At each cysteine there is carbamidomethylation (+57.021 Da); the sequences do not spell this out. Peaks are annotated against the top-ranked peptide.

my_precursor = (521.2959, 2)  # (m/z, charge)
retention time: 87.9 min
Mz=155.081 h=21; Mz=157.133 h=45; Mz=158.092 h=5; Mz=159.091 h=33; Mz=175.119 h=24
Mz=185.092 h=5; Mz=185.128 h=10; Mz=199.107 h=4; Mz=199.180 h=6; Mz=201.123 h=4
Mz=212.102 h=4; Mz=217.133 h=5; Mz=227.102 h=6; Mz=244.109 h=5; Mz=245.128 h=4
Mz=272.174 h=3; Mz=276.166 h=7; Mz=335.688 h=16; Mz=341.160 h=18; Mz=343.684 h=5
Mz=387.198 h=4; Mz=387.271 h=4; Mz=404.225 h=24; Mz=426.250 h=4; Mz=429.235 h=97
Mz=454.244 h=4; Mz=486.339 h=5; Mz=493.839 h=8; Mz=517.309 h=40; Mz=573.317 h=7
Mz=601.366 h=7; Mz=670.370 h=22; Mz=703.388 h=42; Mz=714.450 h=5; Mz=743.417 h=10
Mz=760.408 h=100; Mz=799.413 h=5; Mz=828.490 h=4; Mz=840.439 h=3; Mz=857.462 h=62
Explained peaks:
* 155.08 = internal PG
* 157.13 = a2
* 158.09 = y1-NH3
* 159.09 = Imm-W
* 175.12 = y1
* 185.13 = b2
* 244.11 = internal GW
* 276.17 = y2
* 341.16 = internal PGW
* 343.68 = y5-NH3++
* 387.20 = y3-NH3
* 404.23 = y3
* 429.24 = y7++
* 454.24 = internal IPGW
* 517.31 = y4
* 703.39 = y5
* 760.41 = y6
* 840.44 = y7-NH3
* 857.46 = y7
Top candidate: AIPGWLQTR - 99%
Modified residues: none
Formula: C48H76N14O12
Calculated monoisotopic mass: 1040.5767 Da
Precursor error: +0.5 ppm
Source protein: PaaX domain protein (SPO0734, Q5LVG8)
Location: 166-174
Residues whose order the peaks leave open: A1-I2
Apparently also in the isolation window: DPNLDVLVR (2+), giving y3 387.27, y4 486.34, y5 601.37, y6 714.45, y7 828.49

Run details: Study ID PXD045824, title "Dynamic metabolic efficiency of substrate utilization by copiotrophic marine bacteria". Species in the dataset: Alteromonas macleodii and Ruegeria pomeroyi DSS-3. Sample details: strain: DSS-3; material: cells; medium: acetate. The protein sample was treated with trypsin for digestion. Spectra from Orbitrap Fusion.